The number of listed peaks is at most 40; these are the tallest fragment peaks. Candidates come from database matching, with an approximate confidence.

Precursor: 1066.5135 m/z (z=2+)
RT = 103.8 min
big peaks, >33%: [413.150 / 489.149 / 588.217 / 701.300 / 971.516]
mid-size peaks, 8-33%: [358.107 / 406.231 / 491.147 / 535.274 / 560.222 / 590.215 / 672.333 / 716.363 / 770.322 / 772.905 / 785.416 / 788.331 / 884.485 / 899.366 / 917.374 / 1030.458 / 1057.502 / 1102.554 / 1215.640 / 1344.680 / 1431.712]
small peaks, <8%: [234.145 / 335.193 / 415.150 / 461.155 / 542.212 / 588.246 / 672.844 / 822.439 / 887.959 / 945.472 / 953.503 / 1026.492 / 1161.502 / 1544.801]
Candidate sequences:
* C(pyrocam)VDMVLSELM(ox)AVIHEATSK, moderate, 70%
Measured neutral mass: 2131.012 Da
Peaks accounted for:
m/z 234.15: y2
m/z 335.19: y3
m/z 406.23: y4
m/z 535.27: y5
m/z 672.33: y6
m/z 785.42: y7
m/z 884.49: y8
m/z 1102.55: y10
m/z 1215.64: y11
m/z 1344.68: y12
m/z 672.84: y12^2
m/z 1431.71: y13
m/z 716.36: y13^2
m/z 1544.80: y14
m/z 772.91: y14^2
m/z 822.44: y15^2
m/z 887.96: y16^2
m/z 945.47: y17^2
m/z 358.11: b3
m/z 489.15: b4
m/z 588.22: b5
m/z 701.30: b6
m/z 788.33: b7
m/z 917.37: b8
m/z 1030.46: b9
m/z 770.32: b7-H2O
m/z 899.37: b8-H2O
m/z 461.16: a4
m/z 560.22: a5
m/z 1057.50: p-H2O^2

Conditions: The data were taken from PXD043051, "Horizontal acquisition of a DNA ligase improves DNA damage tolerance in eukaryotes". Organism: Adineta vaga. Sample conditions: material: whole animal soluble protein extract. Proteins were digested with trypsin. Spectrometer: timsTOF Pro.